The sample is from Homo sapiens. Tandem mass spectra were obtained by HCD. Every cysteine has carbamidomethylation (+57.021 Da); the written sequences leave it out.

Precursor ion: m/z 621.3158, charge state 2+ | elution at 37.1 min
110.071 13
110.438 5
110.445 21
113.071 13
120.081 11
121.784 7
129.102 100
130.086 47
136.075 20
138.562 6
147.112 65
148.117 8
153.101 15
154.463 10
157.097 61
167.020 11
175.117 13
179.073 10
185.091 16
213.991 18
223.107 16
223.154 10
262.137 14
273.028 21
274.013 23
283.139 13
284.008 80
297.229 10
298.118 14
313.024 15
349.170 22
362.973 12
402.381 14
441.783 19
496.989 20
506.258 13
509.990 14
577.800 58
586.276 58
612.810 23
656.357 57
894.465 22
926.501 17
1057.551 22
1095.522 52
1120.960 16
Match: SPMNRPPLSDK [99%]
Formula: C52H88N16O17S
Calculated mass: 1240.6234 Da
Backbone bonds with an ion: 7 of 10
Observed mass: 1240.617 Da
Ions assigned:
110.071 13 ?
110.438 5 ?
110.445 21 ?
113.071 13 ?
120.081 11 ?
121.784 7 ?
129.102 100 y1-H2O
130.086 47 y1-NH3
136.075 20 ?
138.562 6 ?
147.112 65 y1
148.117 8 y1 isotope
153.101 15 ?
154.463 10 ?
157.097 61 a2
167.020 11 ?
175.117 13 ?
179.073 10 ?
185.091 16 b2
213.991 18 ?
223.107 16 ?
223.154 10 ?
262.137 14 y2
273.028 21 ?
274.013 23 ?
283.139 13 ?
284.008 80 ?
297.229 10 ?
298.118 14 b3-H2O
313.024 15 ?
349.170 22 y3
362.973 12 ?
402.381 14 ?
441.783 19 ?
496.989 20 ?
506.258 13 ?
509.990 14 ?
577.800 58 y10++
586.276 58 b5
612.810 23 ?
656.357 57 y6
894.465 22 ?
926.501 17 y8
1057.551 22 y9
1095.522 52 b10
1120.960 16 ?